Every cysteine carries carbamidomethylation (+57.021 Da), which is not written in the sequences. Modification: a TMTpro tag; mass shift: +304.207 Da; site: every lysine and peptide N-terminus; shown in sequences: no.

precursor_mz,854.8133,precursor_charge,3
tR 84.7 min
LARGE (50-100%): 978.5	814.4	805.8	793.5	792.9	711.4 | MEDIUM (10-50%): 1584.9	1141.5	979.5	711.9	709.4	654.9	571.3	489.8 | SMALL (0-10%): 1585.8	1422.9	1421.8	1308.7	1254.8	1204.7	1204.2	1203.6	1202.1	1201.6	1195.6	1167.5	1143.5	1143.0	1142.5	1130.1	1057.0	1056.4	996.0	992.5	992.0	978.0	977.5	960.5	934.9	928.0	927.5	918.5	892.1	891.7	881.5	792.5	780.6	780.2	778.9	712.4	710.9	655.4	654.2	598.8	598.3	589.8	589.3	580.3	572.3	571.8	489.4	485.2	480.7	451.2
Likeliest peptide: ERSYELILLYPTAEEK
ID confidence: secure
Formula: C105[13C]14H190N22[15N]4O35
Share of listed intensity explained: 55%
Protein match: Lipoprotein, putative (KY5_1926, A0A291Q681)
Location: 114-129
Organism: Streptomyces formicae
Observed mass: 2561.418 Da
Stretches of unproven order: E1-E5
Peak annotations:
451.2  y1+
485.2  b5++
489.8  y6++
571.3  y7++
580.3  y2+
654.9  b8++
709.4  y3+
711.4  b9++
780.6  y4+
792.9  b10++
881.5  y5+
892.1  b12++
918.5  b13-H2O++
927.5  b13++
960.5  y6-H2O+
978.5  y6+
979.5  y6+ isotope
992.0  b14++
1056.4  b15++ or y15-H2O++
1141.5  y7+
1142.5  y7+ isotope
1195.6  b7+
1254.8  y8+
1308.7  b8+
1421.8  b9+
1422.9  b9+ isotope
1584.9  b10+
1585.8  b10+ isotope

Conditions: Derived from Streptomyces formicae. Enzyme: trypsin. Instrument used: Orbitrap Eclipse. Fragmentation used: CID. Fragment tolerance: 0.5 m/z.